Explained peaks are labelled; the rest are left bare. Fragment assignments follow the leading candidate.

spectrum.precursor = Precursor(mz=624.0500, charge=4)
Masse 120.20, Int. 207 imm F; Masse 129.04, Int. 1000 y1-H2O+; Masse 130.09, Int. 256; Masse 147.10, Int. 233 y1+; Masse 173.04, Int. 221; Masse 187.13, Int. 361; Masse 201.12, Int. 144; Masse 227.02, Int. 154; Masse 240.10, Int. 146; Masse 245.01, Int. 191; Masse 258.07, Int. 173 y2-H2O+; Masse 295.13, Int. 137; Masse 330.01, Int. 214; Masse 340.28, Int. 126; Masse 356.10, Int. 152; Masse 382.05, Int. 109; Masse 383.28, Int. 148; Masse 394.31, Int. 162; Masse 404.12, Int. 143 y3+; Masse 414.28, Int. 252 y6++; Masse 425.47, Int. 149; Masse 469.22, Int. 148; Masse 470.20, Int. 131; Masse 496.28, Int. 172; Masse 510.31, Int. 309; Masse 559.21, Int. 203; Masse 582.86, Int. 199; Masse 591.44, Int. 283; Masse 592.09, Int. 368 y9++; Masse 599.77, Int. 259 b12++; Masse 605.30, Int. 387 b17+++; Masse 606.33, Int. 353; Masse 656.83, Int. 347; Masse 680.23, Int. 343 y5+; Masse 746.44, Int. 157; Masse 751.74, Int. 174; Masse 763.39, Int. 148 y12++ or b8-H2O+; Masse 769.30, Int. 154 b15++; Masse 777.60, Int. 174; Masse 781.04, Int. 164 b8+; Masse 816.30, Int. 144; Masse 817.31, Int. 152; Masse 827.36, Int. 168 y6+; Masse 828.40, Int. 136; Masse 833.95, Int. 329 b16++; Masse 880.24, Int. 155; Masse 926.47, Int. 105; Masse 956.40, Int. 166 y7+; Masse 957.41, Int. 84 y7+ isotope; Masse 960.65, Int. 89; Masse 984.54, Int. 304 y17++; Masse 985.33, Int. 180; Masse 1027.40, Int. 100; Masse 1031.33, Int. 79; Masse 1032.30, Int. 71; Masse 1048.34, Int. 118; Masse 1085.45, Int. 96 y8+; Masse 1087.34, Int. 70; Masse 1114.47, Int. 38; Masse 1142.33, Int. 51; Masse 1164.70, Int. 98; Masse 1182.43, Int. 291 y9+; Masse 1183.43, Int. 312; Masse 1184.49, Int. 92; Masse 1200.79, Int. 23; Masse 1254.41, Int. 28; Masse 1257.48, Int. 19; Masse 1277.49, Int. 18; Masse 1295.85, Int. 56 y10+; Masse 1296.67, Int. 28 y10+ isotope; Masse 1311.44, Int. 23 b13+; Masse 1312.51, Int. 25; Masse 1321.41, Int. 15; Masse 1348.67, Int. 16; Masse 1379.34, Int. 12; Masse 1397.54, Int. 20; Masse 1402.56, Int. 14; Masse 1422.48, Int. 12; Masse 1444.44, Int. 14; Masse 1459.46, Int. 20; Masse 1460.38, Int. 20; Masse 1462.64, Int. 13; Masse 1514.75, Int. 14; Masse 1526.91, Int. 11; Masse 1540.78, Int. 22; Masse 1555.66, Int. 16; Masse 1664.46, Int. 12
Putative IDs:
  GSEDHPSASTTKLPEEFFEKEK (prob. 98%)
PTMs: none
Chemical formula: C109H165N27O40
Share of listed intensity explained: 41%
Bond coverage: 10 of 21
Source protein: Zinc finger protein 830 (znf830, Q63ZM9)
Residues: 113-134
Organism: Xenopus laevis
Measured neutral mass: 2492.171 Da
Residues the ladder does not order: G1-H5, P6-A8, S9-K12, F18-E19, K20-E21

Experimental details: This one is from Xenopus laevis. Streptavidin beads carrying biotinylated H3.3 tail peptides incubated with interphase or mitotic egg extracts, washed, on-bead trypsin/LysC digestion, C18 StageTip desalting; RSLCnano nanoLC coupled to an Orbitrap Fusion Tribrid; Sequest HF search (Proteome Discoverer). Experimental condition: material: egg extract; extract: biotinylated H3.3 N-terminal tail peptide pull-down, streptavidin beads. Enzyme: trypsin. Fragment ions were generated by HCD. Fragment tolerance: 0.5 m/z.